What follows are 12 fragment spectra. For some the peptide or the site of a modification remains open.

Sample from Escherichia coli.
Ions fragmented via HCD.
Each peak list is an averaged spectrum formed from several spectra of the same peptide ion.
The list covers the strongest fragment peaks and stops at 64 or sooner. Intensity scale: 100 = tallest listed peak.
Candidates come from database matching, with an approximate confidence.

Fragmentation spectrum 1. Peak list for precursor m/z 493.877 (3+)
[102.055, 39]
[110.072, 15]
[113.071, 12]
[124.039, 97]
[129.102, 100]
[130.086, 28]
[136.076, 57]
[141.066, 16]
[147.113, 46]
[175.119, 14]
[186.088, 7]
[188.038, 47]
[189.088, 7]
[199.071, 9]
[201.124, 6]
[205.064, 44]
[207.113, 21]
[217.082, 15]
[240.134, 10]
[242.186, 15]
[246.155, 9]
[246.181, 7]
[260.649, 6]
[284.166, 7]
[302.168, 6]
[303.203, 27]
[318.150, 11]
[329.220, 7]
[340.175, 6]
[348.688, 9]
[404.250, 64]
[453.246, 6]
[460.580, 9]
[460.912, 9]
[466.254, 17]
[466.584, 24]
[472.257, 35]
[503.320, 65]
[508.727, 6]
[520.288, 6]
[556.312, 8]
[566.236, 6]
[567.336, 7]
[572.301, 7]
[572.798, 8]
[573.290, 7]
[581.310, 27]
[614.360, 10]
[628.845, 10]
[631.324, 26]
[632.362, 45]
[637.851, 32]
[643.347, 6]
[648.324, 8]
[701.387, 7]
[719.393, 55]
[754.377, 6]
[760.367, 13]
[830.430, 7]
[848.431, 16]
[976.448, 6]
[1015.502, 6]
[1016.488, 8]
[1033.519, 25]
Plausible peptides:
#1 YANN[Deamidated]DM[Oxidation]HELEAR (75%)
#2 YAN[Deamidated]NDM[Oxidation]HELEAR (15%)
Peak labels for the first candidate: imm(E) (102.055), imm(H) (110.072), imm(Y) (136.076), y1+ (175.119), a2+ (207.113), y2+ (246.155), y8++ (508.727), y9++ (566.236), y6+ (754.377)

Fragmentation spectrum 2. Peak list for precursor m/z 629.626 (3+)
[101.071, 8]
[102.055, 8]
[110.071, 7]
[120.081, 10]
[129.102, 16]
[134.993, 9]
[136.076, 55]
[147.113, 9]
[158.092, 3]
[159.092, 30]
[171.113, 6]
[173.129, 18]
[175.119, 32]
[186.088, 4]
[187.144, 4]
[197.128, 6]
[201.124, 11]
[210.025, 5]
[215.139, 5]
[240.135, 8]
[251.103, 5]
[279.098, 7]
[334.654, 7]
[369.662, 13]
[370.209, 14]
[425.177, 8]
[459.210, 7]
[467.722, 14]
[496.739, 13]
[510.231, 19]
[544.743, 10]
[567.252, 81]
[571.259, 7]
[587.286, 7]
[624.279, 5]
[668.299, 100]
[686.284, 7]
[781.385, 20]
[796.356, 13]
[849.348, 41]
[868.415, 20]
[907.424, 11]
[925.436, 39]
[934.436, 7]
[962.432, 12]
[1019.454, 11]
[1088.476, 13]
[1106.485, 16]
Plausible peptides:
#1 YDNRDGQLGSLTGGYDR (99%)
Elemental formula: C78H119N25O30
Calculated mass: 1885.8555 Da
Peak labels: imm(Q) (101.071), imm(Y) (136.076), y1-NH3+ (158.092), int LG (171.113), int SL-CO (173.129), y1+ (175.119), int GQ (186.088), int LT-CO (187.144), int LT-H2O (197.128), int SL (201.124), int LT (215.139), a2+ (251.103), b2+ (279.098), y6++ (334.654), b7++ (425.177), y4+ (510.231), b10-H2O++ (544.743), y5+ (567.252), y6+ (668.299), y7+ (781.385), b7+ (849.348), y8+ (868.415), y9-H2O+ (907.424), y9+ (925.436), a8+ (934.436), b8+ (962.432), b9+ (1019.454), b10-H2O+ (1088.476), b10+ (1106.485)

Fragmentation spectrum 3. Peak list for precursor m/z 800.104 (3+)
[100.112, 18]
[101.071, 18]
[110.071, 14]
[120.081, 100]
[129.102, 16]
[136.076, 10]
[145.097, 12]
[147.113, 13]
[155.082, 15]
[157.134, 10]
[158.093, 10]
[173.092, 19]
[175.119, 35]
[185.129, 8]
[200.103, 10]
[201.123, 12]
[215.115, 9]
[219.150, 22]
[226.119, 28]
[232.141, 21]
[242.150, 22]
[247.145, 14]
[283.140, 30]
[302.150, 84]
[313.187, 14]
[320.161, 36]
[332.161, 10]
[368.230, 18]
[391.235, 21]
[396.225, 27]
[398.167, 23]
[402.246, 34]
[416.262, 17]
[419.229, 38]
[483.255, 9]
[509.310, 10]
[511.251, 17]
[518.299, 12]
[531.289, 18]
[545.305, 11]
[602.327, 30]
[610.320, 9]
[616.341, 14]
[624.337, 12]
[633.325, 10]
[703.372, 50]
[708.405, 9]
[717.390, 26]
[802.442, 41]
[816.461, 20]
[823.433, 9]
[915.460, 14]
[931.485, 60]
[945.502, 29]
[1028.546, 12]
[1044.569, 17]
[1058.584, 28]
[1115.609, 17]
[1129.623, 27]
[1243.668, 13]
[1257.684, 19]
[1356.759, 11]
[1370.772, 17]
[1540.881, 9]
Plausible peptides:
#1 ATFVVDPQGIIQAI[Methyl]EVTAEGIGR (99%)
Elemental formula: C107H176N28O34
Calculated mass: 2397.2904 Da
Source protein: Alkyl hydroperoxide reductase C (ahpC, P0AE08)
Peak labels: imm(Q) (101.071), imm(F) (120.081), a2+ (145.097), b2-H2O+ (155.082), y1-NH3+ (158.093), b2+ (173.092), y1+ (175.119), int QA (200.103), int VT (201.123), y2-NH3+ (215.115), int FV-CO (219.150), int PQ (226.119), y2+ (232.141), int IQ (242.150), int FV (247.145), int PQG (283.140), b3-H2O+ (302.150), int IQA (313.187), b3+ (320.161), a4+ (391.235), int PQGI (396.225), int DPQG (398.167), y4+ (402.246), b4+ (419.229), int PQGII (509.310), b5+ (518.299), y5+ (531.289), y6+ (602.327), b6+ (633.325), y7+ (703.372), y8+ (802.442), b9+ (915.460), y9+ (931.485), b10+ (1028.546), y10+ (1058.584), y11+ (1129.623), y12+ (1257.684), y13+ (1370.772), y15+ (1540.881)

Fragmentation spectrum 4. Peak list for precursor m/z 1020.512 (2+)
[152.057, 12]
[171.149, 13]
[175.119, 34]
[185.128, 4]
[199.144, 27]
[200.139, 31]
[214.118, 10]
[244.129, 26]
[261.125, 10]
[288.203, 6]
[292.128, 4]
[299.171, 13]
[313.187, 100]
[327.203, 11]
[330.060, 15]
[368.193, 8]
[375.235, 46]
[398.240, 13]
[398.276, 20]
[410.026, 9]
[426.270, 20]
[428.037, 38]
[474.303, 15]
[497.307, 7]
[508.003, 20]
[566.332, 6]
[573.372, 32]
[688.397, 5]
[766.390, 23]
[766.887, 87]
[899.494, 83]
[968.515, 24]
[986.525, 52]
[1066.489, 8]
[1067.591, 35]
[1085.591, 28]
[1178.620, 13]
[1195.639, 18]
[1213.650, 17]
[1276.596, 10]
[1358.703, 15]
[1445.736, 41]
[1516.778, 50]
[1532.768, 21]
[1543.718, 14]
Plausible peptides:
#1 VVNIASYQVS[Phospho]PNDVVSIR (98%)
Elemental formula: C86H143N24O31P
Calculated mass: 2039.0089 Da
Source protein: Small ribosomal subunit protein uS4 (rpsD, P0A7V8)
Peak labels: a2+ (171.149), y1+ (175.119), int IA (185.128), b2+ (199.144), int VN (214.118), y2+ (288.203), int YQ (292.128), int NIA (299.171), b3+ (313.187), int VNI (327.203), y3+ (375.235), int VNIA (398.240), a4+ (398.276), b4+ (426.270), y4+ (474.303), b5+ (497.307), b6-H2O+ (566.332), y5+ (573.372), y6+ (688.397), y8+ (899.494), y9-H3PO4+ (968.515), y9+ (1066.489), y10-H3PO4+ (1067.591), y11-H3PO4+ (1195.639), y11-NH3+ (1276.596), y12-H3PO4+ (1358.703), y13-H3PO4+ (1445.736), y14-H3PO4+ (1516.778), y13+ (1543.718)

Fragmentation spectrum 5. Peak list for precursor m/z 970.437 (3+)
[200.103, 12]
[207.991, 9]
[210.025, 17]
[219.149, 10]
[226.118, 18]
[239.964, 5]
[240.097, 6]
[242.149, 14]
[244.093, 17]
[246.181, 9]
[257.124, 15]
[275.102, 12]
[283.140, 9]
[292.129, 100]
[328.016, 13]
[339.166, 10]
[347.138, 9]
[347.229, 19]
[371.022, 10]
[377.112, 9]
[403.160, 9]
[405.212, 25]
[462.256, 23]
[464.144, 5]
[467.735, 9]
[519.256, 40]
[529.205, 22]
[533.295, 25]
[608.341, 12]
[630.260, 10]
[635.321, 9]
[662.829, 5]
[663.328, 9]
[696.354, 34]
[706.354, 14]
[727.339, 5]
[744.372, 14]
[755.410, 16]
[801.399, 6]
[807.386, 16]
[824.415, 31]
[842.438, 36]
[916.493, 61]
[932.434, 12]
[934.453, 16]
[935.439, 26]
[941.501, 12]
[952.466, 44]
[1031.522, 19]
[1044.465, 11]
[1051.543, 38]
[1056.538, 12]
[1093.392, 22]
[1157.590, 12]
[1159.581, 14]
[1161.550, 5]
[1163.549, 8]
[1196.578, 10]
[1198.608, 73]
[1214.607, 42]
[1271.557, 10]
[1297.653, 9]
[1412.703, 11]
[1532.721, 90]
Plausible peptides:
#1 YQLNPQGMDTSN[Deamidated]M[Oxidation]DVFVQQYADTVK (80%)
#2 YQLNPQGM[Oxidation]DTSN[Deamidated]MDVFVQQYADTVK (15%)
Source protein: Thiol:disulfide interchange protein DsbA (dsbA, P0AEG4)
Peak labels for the first candidate: int PQ (226.118), int QL (242.149), y2+ (246.181), int QQ (257.124), b2-NH3+ (275.102), int PQG (283.140), b2+ (292.129), y3+ (347.229), b3+ (405.212), y4+ (462.256), y8-H2O++ (467.735), b4+ (519.256), int PQGMD (529.205), y5+ (533.295), int PQGMDT (630.260), y6+ (696.354), b6-NH3+ (727.339), b6+ (744.372), b7+ (801.399), y7-NH3+ (807.386), y7+ (824.415), b8+ (932.434), y8-H2O+ (934.453), y8-NH3+ (935.439), y8+ (952.466), y9+ (1051.543), y10+ (1198.608), y12+ (1412.703)

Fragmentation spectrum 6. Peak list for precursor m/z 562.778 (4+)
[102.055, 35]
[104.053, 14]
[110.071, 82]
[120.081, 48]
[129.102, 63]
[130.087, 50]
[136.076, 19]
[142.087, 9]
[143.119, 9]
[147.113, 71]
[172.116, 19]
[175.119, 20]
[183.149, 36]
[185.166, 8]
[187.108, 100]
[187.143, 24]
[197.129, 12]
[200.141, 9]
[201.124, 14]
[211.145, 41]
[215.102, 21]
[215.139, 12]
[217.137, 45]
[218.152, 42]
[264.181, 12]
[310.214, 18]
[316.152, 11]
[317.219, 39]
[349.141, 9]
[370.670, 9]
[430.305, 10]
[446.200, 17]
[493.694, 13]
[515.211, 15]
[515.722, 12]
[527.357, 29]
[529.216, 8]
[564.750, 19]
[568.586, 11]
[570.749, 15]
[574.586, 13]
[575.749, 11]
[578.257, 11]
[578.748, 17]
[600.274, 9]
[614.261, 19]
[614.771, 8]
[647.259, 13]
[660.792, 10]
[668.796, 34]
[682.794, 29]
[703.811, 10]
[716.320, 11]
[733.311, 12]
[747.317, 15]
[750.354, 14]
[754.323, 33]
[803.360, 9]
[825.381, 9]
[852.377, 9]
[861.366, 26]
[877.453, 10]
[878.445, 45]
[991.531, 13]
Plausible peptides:
#1 DVTIEEFNAVAHELDPIVAK with a potassium ion in place of a proton (+37.956 Da); the site is not settled (90%)
Source protein: Galactokinase (galK, P0A6T3)
Peak labels: imm(E) (102.055), imm(H) (110.071), imm(F) (120.081), y1-H2O+ (129.102), y1-NH3+ (130.087), y1+ (147.113), int PI-CO (183.149), a2+ (187.108), int TI-CO (187.143), int TI-H2O (197.129), y2-H2O+ (200.141), y2-NH3+ (201.124), int PI (211.145), b2+ (215.102), int TI (215.139), y2+ (218.152), y5++ (264.181), int PIV (310.214), b3+ (316.152), y3+ (317.219), y4+ (430.305), y5+ (527.357), b12++ (682.794), b13++ (747.317), b15-H2O++ (852.377), b15++ (861.366)

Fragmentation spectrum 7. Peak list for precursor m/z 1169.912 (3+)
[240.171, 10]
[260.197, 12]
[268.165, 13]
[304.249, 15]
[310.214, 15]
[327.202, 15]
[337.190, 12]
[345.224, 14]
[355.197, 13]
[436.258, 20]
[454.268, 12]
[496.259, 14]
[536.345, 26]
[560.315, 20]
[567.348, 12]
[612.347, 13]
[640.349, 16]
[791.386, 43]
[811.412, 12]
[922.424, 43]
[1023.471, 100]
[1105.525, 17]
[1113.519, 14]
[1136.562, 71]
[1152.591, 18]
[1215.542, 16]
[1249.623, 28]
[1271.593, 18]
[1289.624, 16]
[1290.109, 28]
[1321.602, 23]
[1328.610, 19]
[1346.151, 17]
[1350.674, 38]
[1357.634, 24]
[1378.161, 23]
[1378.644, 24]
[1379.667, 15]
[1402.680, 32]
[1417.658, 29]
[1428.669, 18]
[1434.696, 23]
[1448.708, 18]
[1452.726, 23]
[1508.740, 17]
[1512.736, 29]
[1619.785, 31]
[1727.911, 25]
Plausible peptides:
#1 WSGPIVLLTSLDSDM[Oxidation]NHILALEM[Oxidation]GAC[Carbamidomethyl]DYILK (90%)
Elemental formula: C155H247N37O49S3
Calculated mass: 3506.7136 Da
Source protein: Transcriptional regulatory protein RstA (rstA, P52108)
Peak labels: y2+ (260.197), int GPI (268.165), int PIV (310.214), int SGPI (355.197), y4+ (536.345), a6+ (612.347), b6+ (640.349), y6+ (811.412), y8-NH3+ (922.424), y19++ (1113.519), y10+ (1215.542), y23-CH4SO++ (1289.624), y23-CH4SO++ isotope (1290.109), y23++ (1321.602), y11+ (1328.610), y24-CH4SO++ (1346.151), y24++ (1378.161), y24++ isotope (1378.644), y25++ (1434.696), y13+ (1512.736)

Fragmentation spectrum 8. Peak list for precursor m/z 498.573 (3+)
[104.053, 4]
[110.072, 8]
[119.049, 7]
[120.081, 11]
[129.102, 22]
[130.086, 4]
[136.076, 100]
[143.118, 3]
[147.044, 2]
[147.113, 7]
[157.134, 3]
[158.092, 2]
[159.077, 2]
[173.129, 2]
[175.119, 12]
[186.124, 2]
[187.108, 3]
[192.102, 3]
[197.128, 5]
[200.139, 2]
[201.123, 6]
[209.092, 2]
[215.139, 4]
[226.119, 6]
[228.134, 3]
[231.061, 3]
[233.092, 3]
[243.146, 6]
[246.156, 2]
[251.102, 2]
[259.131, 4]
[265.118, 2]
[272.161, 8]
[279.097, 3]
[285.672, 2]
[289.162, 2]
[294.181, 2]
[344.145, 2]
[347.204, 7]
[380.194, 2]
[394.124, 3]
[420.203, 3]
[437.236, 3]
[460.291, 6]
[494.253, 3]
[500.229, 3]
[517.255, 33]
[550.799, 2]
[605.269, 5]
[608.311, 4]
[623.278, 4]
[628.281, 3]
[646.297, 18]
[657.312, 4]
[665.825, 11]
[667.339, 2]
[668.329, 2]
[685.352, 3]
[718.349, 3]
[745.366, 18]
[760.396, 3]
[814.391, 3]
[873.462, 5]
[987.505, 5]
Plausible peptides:
#1 YN[Deamidated]DINKVEPMNR (99%)
Elemental formula: C63H100N18O22S
Calculated mass: 1492.6980 Da
Source protein: Phosphoadenosine 5'-phosphosulfate reductase (cysH, P17854)
Peak labels: imm(M) (104.053), imm(Y) (136.076), y1-NH3+ (158.092), y1+ (175.119), int IN-CO (200.139), int IN (228.134), int N[Deamidated]D (231.061), int NK (243.146), a2+ (251.102), y4++ (259.131), b2+ (279.097), y2+ (289.162), int N[Deamidated]DI (344.145), b3+ (394.124), y3+ (420.203), y7++ (437.236), y8++ (494.253), y4-NH3+ (500.229), y4+ (517.255), y9++ (550.799), y10++ (608.311), y5-H2O+ (628.281), y5+ (646.297), y11-NH3++ (657.312), y11++ (665.825), y6+ (745.366), y7+ (873.462), y8+ (987.505)

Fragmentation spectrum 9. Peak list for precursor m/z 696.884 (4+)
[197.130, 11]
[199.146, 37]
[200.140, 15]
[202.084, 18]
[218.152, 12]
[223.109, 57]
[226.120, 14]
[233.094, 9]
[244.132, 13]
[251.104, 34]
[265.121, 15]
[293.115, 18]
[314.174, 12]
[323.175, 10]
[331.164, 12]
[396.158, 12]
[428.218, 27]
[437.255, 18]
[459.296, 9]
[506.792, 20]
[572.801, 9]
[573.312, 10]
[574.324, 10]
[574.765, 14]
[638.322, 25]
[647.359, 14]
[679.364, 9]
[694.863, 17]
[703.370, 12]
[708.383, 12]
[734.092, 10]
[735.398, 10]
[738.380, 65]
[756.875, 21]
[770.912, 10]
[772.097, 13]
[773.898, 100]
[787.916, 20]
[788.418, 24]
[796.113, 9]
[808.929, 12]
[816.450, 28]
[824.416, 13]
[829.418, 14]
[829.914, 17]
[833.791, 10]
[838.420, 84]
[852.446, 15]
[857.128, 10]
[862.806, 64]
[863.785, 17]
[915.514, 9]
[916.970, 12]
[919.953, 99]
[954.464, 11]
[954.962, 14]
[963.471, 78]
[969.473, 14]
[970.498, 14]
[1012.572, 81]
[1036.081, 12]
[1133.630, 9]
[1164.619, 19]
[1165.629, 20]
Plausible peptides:
#1 VVSNAN[Deamidated]KVNLKFEEAKPVLEDQLAK (45%)
#2 VVSN[Deamidated]ANKVNLKFEEAKPVLEDQLAK (45%)
#3 VVSNANKVN[Deamidated]LKFEEAKPVLEDQLAK (10%)
Source protein: TraT complement resistance protein (traT, P13979)
Peak labels for the first candidate: b2+ (199.146), y2-H2O+ (200.140), y2+ (218.152), int DQLA (428.218), y4+ (459.296), y9++ (506.792), y5+ (574.324), y23++++ (647.359), y6+ (703.370), y13++ (735.398), y20+++ (772.097), y14++ (808.929), y7+ (816.450), y22+++ (833.791), y23+++ (862.806), y8+ (915.514), y9+ (1012.572), y18++ (1036.081)

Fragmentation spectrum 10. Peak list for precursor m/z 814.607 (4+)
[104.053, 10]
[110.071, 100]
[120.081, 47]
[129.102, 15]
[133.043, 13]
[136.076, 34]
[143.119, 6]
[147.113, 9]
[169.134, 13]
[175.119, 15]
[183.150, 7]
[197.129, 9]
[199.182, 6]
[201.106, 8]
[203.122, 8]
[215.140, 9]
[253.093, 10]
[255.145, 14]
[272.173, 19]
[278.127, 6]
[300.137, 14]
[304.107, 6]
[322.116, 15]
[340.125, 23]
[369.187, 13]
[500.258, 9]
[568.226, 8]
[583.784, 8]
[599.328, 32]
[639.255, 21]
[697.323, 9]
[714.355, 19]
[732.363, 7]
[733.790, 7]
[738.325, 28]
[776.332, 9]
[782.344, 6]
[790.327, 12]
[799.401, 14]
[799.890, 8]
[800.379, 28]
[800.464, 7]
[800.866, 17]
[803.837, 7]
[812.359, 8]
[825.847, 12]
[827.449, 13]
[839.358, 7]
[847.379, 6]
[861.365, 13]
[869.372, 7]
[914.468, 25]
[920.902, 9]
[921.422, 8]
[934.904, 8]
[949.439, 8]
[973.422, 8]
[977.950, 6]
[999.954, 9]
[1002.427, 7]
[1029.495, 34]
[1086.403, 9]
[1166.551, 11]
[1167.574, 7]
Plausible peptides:
#1 DSHPMAVM[Oxidation]C[Carbamidomethyl]GIT[Phospho]GALAAFYHDSLDVNNPR (70%)
#2 DSHPMAVM[Oxidation]C[Carbamidomethyl]GITGALAAFY[Phospho]HDSLDVNNPR (15%)
Source protein: Citrate synthase (gltA, P0ABH7)
Peak labels for the first candidate: imm(M) (104.053), imm(H) (110.071), imm(F) (120.081), imm(C(cam)) (133.043), imm(Y) (136.076), y1+ (175.119), int HD (253.093), y2-NH3+ (255.145), y2+ (272.173), int PMA (300.137), b3-H2O+ (322.116), b3+ (340.125), y3-NH3+ (369.187), y4+ (500.258), b5+ (568.226), y10++ (583.784), y5+ (599.328), b6+ (639.255), y6-NH3+ (697.323), y6+ (714.355), b7+ (738.325), y7+ (827.449), y8+ (914.468), y9+ (1029.495), y10+ (1166.551)

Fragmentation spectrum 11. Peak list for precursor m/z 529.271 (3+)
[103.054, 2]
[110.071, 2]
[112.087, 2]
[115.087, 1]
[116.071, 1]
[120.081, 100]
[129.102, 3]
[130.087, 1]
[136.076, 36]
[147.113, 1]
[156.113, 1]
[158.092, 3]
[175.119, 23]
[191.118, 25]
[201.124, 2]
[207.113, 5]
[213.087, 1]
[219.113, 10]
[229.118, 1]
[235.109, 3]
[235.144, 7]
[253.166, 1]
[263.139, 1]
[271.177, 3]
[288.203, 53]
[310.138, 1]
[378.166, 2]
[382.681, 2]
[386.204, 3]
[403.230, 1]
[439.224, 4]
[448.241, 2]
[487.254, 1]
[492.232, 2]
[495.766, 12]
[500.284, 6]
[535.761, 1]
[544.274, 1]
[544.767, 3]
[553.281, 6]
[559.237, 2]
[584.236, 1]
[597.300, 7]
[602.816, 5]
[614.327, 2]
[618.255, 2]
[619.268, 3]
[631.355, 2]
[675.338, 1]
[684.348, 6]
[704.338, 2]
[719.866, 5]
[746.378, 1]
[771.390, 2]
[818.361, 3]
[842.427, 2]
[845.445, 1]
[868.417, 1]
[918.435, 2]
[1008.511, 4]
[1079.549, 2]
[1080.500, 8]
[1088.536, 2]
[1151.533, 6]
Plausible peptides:
#1 FAYVDILQNPDIR and a sodium ion in place of a proton (+21.982 Da), position not fixed by the fragments (99%)
Source protein: Glutaredoxin 4 (grxD, P0AC69)
Peak labels: imm(R-NH3) (112.087), imm(F) (120.081), imm(Y) (136.076), y1-NH3+ (158.092), y1+ (175.119), a2+ (191.118), int DI-CO (201.124), int AY-CO (207.113), b2+ (219.113), int DI (229.118), int AY (235.109), int YV-CO (235.144), int YV (263.139), y2-NH3+ (271.177), y2+ (288.203), y5-NH3++ (310.138), int YVD (378.166), y6++ (382.681), y7++ (439.224), y8-NH3++ (487.254), y8++ (495.766), y9-H2O++ (544.274), y9-NH3++ (544.767), y9++ (553.281), y10++ (602.816), y5-NH3+ (619.268), y11-H2O++ (675.338), y11++ (684.348), y12++ (719.866), y9-NH3+ (1088.536)

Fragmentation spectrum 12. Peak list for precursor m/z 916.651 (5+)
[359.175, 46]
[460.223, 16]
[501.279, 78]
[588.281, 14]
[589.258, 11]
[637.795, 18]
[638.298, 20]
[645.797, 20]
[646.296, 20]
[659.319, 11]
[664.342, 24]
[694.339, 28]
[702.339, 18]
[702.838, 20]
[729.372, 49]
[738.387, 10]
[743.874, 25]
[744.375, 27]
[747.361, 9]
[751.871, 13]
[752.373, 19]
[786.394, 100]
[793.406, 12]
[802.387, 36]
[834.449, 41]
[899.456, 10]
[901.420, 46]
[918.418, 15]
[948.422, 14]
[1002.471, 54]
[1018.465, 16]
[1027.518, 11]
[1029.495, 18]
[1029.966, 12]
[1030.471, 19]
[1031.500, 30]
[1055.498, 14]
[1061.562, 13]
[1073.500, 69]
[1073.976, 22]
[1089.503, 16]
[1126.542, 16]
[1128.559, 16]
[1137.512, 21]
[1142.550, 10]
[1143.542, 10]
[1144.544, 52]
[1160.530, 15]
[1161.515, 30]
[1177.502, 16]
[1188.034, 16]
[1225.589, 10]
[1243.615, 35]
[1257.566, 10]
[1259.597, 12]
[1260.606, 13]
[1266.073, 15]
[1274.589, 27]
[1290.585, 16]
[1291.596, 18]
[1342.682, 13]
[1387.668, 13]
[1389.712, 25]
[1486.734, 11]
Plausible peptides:
#1 YYDELPTEGN[Deamidated]EHGQAFRDVELEKELLIEAQNLGLGAQFGGK (55%)
Peak labels: y7+ (664.342), y9+ (834.449), y11+ (1061.562), y13-NH3+ (1243.615), y14+ (1389.712)